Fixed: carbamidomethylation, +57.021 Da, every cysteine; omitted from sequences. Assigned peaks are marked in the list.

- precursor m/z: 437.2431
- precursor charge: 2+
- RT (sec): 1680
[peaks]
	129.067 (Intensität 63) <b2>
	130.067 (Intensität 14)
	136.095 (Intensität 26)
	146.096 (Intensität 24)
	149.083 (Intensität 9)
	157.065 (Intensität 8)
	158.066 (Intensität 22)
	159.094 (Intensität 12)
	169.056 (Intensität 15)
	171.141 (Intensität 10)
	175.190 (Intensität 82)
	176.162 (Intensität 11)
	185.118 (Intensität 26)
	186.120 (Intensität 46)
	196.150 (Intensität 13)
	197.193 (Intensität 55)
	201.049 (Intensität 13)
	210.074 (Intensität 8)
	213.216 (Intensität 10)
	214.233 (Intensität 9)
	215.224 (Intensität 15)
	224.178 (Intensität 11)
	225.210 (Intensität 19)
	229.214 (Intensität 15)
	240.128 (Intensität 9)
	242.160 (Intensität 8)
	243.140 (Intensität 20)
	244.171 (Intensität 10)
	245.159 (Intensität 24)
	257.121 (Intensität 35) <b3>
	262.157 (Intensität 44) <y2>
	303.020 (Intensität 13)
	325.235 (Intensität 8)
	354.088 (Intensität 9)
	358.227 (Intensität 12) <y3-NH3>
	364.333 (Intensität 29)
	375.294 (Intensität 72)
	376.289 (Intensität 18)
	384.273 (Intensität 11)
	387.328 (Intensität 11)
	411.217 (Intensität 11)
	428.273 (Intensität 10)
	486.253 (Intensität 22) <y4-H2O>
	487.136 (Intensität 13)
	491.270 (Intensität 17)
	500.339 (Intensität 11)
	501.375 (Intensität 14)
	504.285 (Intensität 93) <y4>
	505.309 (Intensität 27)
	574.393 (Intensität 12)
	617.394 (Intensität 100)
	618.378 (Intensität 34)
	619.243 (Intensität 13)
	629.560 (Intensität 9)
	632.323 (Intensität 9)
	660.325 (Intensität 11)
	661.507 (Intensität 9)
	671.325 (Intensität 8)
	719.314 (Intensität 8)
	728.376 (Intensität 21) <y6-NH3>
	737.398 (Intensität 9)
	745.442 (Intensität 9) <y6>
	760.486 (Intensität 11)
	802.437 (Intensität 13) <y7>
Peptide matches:
* AGQLELSR - secure
Modifications: none | Bond coverage: 5 of 7 | Protein match: mannose-6-phosphate isomerase (manA, I7G517) | Measured neutral mass: 872.472 Da | Order not fixed by the main ion series: E5-L6, S7-R8

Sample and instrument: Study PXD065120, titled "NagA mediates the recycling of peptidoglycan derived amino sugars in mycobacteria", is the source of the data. The sample material stems from Mycolicibacterium smegmatis. Sample details: material: whole cells; medium: Middlebrook 7H9; time: mid-exponential phase (OD600 0.8); genotype: wild type. Digestion protease: trypsin. The measurements were made on Orbitrap Fusion.